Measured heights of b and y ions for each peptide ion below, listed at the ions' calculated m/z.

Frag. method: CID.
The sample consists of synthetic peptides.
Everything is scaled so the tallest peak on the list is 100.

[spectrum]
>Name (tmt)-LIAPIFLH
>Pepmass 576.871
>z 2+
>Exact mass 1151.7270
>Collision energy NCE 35
269.161;57 y2
313.687;3 y5^2
343.254;19 b1
416.229;36 y3
456.338;26 b2
527.375;65 b3
529.313;13 y4
624.428;6 b4
626.366;13 y5
697.403;6 y6
737.512;100 b5
810.487;5 y7
884.581;82 b6
997.665;96 b7

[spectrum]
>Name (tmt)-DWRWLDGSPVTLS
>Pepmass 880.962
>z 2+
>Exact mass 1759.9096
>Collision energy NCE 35
345.197;30 b1
516.303;12 y5
531.276;3 b2
551.288;64 b6^2
579.798;3 b7^2
603.335;5 y6
615.828;8 y11^2
623.314;16 b8^2
660.356;5 y7
671.841;18 b9^2
687.378;5 b3
708.867;3 y12^2
721.375;28 b10^2
771.899;100 b11^2
775.383;32 y8
828.441;88 b12^2
986.541;5 b5
1074.547;1 y10
1101.568;46 b6
1158.589;11 b7
1230.648;1 y11
1245.621;23 b8
1416.727;27 y12
1441.743;7 b10

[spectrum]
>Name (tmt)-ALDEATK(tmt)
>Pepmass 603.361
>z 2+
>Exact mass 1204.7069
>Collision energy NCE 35
301.207;20 b1
376.276;90 y1
396.719;2 y5^2
414.291;16 b2
453.261;2 y6^2
477.323;14 y2
529.318;100 b3
548.361;30 y3
658.361;24 b4
677.403;76 y4
729.398;12 b5
792.430;26 y5
830.446;23 b6
905.514;19 y6

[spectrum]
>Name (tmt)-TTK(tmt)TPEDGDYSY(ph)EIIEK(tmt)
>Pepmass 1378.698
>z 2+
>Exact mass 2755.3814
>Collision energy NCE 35
505.318;6 y2
618.402;5 y3
731.486;5 y4
789.523;10 b3
860.529;3 y5
890.571;15 b4
984.440;1 y14^2
987.624;2 b5
1013.458;2 b13^2
1070.000;1 b14^2
1103.559;3 y6
1116.667;9 b6
1126.542;1 b15^2
1163.069;3 y15^2
1190.591;6 y7
1213.593;20 y16^2
1231.693;100 b7
1288.715;3 b8
1353.654;28 y8
1403.742;24 b9
1468.681;2 y9
1525.703;67 y10
1566.805;2 b10
1640.729;6 y11
1769.772;3 y12
1866.825;13 y13
1967.872;2 y14

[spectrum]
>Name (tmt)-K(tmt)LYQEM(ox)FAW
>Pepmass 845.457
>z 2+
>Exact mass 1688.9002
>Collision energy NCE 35
496.321;4 b4^2
560.842;23 b5^2
587.428;8 b1
634.360;31 b6^2
699.281;2 y5
700.512;6 b2
707.894;50 b7^2
743.412;100 b8^2
827.339;10 y6
863.576;4 b3
991.634;8 b4
1120.677;6 b5
1267.712;2 b6

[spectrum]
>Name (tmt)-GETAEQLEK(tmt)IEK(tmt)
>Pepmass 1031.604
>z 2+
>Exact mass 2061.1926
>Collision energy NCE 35
376.276;38 y1
416.234;26 b2
505.318;35 y2
517.282;22 b3
588.319;31 b4
609.397;2 y6^2
618.402;37 y3
673.426;21 y7^2
717.362;64 b5
722.906;47 b9^2
737.948;8 y8^2
773.466;14 y9^2
779.448;34 b10^2
823.990;51 y10^2
843.969;82 b11^2
845.420;73 b6
888.511;15 y11^2
958.504;41 b7
975.660;100 y4
1087.547;77 b8
1104.703;56 y5
1217.787;42 y6
1345.846;40 y7
1444.805;45 b9
1474.888;20 y8
1545.925;17 y9
1557.889;41 b10
1646.973;18 y10
1686.931;47 b11
1776.016;3 y11

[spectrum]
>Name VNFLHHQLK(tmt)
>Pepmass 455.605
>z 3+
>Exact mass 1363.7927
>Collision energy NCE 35
214.119;10 b2
245.184;2 y2^2
309.213;2 y3^2
361.187;17 b3
374.698;3 b6^2
376.276;23 y1
377.742;23 y4^2
438.727;47 b7^2
446.272;57 y5^2
474.271;2 b4
489.360;12 y2
495.269;4 b8^2
502.814;21 y6^2
576.348;100 y7^2
611.330;3 b5
617.418;7 y3
633.369;45 y8^2
748.389;4 b6
754.477;5 y4

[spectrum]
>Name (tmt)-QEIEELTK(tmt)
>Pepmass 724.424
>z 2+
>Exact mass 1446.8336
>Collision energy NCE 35
358.229;39 b1
360.229;2 y4^2
376.276;36 y1
424.750;1 y5^2
477.323;54 y2
481.292;1 y6^2
487.271;100 b2
545.813;4 y7^2
590.407;61 y3
600.355;58 b3
719.450;18 y4
729.398;17 b4
848.493;69 y5
858.441;64 b5
961.577;64 y6
971.525;45 b6
1072.572;37 b7
1090.619;52 y7

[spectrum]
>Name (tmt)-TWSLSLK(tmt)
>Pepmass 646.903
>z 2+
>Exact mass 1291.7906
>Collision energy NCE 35
331.218;49 b1
376.276;61 y1
489.360;54 y2
517.297;39 b2
576.392;96 y3
604.329;57 b3
689.476;58 y4
717.413;43 b4
776.508;100 y5
804.445;42 b5
917.529;22 b6
962.587;91 y6